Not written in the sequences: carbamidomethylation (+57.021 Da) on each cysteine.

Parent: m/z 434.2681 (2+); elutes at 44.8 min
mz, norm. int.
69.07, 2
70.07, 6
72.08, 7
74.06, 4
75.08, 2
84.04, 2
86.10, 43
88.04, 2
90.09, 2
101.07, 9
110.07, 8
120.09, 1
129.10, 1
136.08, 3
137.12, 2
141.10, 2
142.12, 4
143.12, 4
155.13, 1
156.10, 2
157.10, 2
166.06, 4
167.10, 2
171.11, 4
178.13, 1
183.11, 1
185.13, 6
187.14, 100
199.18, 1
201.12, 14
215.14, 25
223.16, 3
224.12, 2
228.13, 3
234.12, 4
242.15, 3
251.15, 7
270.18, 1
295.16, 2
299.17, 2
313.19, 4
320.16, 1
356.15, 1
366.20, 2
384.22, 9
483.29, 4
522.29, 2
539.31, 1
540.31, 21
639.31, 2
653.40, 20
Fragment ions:
* 185.13 = y1 +R(+10)
* 242.15 = y2 +G
* 313.19 = y3 +A
* 384.22 = y4 +A
* 483.29 = y5 +V
* 540.31 = y6 +G
* 653.40 = y7 +I
* 215.14 = b2 +TI
* 74.06 = a1
* 187.14 = a2
* 129.10 = internal GV-CO
* 143.12 = internal IG-CO
* 157.10 = internal GV
* 171.11 = internal IG
* 228.13 = internal GVA
* 270.18 = internal IGV
* 299.17 = internal GVAA
* 72.08 = imm. V
* 86.10 = imm. L/I
Top candidate: TIIGVAAGR(+10)
Est. probability: 99%
Other contenders: nothing close
Modifications: a heavy SILAC label on R9; Chemical formula: C31[13C]6H68N8[15N]4O11; Monoisotopic mass: 866.5213 Da; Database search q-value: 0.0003; Measured neutral mass: 866.522 Da

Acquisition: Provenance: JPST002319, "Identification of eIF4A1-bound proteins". Species sampled: Homo sapiens. Recorded for this sample: strain: HEK293; material: cells; extract: streptavidin pulldown; silac mix: light naive cells vs heavy SBP-tagged eIF4A1-expressing cells. The digest was prepared with trypsin. The peptides were measured on Q Exactive.